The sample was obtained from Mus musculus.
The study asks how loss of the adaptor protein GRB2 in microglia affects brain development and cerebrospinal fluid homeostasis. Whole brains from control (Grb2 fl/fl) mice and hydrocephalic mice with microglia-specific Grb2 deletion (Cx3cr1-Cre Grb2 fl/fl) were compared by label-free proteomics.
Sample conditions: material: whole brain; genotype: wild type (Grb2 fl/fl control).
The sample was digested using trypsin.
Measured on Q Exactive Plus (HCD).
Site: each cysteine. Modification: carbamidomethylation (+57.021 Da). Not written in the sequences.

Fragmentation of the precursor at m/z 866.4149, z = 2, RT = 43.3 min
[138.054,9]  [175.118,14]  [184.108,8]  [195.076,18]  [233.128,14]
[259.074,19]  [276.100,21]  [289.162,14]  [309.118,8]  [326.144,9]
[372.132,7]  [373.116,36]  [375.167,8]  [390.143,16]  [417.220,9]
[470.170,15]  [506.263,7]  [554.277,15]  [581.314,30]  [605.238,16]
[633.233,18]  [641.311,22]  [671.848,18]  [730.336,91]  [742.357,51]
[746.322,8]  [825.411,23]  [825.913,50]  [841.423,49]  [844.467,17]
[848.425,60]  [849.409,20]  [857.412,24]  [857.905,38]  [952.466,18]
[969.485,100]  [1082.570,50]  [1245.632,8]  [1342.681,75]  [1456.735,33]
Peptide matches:
1. QM[Oxidation]NPYIQVTSHQNR	0.99
Mods: oxidation on M2
Precursor error: -0.3 ppm
Share of listed intensity explained: 65%
Bond coverage: 12 of 13
Source protein: Ubiquitin-like modifier-activating enzyme 1 (Uba1, Q02053)
Species: Mus musculus
Residues whose order the peaks leave open: Q1-M2
Peak identities: 969.485: y8, 1342.681: y11, 742.357: y6, 1082.570: y9, 841.423: y7, 857.905: parent-NH3++, 373.116: b3-NH3, 1456.735: y12, 857.412: parent-H2O++, 641.311: y5, 276.100: b2, 259.074: b2-NH3, 952.466: y8-NH3, 633.233: b5-NH3, 671.848: y11++, 390.143: b3, 470.170: b4-NH3, 554.277: y4, 289.162: y2, 175.118: y1, 417.220: y3, 326.144: b3-CH4SO, 1245.632: y10, 746.322: b6-NH3, 375.167: int. NPY, 372.132: b3-H2O